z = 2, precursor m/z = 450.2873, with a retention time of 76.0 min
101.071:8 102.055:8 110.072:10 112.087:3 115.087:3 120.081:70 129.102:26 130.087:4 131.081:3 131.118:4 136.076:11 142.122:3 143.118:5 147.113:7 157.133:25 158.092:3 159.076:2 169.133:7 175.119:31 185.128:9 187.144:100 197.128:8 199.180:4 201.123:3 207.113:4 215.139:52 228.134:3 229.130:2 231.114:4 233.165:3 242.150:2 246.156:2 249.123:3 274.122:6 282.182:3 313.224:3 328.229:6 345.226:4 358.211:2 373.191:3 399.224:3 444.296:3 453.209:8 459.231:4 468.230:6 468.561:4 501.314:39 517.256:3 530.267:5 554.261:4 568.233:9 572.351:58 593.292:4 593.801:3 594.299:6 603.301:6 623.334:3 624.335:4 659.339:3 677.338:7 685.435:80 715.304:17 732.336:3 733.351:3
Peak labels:
ion	m/z
imm(R-NH3)	112.087
internal LA-CO	157.133
y1-NH3	158.092
y1	175.119
internal LA	185.128
a2	187.144
b2-H2O	197.128
b2	215.139
internal AGV	228.134
y2-NH3	229.130
internal LAG	242.150
y2	246.156
y3	345.226
y4	444.296
y5	501.314
y6	572.351
y7	685.435
Proposed sequence: TLLAGVVAR [99%]
Chemical formula: C40H74N12O11; Error: +0.1 ppm; Intensity explained: 57%; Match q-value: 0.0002; Residues whose order the peaks leave open: T1-L2

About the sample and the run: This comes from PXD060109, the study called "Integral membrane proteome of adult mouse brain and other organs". The sample derives from Mus musculus. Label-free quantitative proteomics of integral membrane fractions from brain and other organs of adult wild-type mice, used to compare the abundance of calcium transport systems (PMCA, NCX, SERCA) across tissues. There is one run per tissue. The sample: genotype: wild type; material: intestine; extract: integral membrane fraction (carbonate-extracted); time: adult. Enzymatic digestion was performed using trypsin.